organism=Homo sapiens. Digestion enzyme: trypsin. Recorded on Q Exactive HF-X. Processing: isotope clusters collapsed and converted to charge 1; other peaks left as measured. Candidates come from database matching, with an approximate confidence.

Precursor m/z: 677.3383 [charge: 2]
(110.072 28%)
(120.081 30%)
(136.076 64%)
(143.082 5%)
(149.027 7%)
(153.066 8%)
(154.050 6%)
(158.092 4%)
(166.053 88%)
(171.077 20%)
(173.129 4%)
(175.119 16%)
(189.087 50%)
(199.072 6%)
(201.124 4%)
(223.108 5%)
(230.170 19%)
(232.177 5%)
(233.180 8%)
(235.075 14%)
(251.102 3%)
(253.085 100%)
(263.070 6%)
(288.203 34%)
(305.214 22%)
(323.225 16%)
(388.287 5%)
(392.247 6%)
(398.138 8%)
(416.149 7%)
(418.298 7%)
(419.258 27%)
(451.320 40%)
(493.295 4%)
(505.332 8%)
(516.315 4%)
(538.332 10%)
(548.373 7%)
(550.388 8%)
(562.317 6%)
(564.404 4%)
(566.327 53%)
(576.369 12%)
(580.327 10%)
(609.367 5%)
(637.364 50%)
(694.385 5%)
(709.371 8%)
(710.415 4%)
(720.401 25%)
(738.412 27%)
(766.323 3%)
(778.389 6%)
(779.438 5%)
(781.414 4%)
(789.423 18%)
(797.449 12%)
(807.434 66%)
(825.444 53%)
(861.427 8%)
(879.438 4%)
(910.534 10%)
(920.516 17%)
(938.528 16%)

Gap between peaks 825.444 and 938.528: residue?
A residue mass of 113.084, that of leucine or isoleucine (L/I), matches the observed gap of 113.084.

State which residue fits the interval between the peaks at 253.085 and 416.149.
The two peaks differ by 163.064; this matches tyrosine (Y), residue mass 163.063.

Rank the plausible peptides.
{"[TMTpro]-NFATSLYSM[Oxidation]": "near certain, 99%"}

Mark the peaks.
166.053 y1
253.085 y2
416.149 y3
419.258 b1
566.327 b2
637.364 b3
738.412 b4
825.444 b5
938.528 b6
189.087 y2-CH4SO
235.075 y2-H2O
398.138 y3-H2O
720.401 b4-H2O
807.434 b5-H2O
920.516 b6-H2O
538.332 a2
609.367 a3
710.415 a4
797.449 a5
910.534 a6
173.129 internal-SL-CO
201.124 internal-SL
223.108 internal-YS-CO
251.102 internal-YS
120.081 imm. F
136.076 imm. Y
305.214 cleaved tag

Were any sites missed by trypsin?
No missed cleavages.

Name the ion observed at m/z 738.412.
m/z 738.412 is due to b4, that is, the first 4 residues (NFAT), charge 1+.

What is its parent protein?
Annexin A5 (ANXA5, P08758), residues 291 to 299.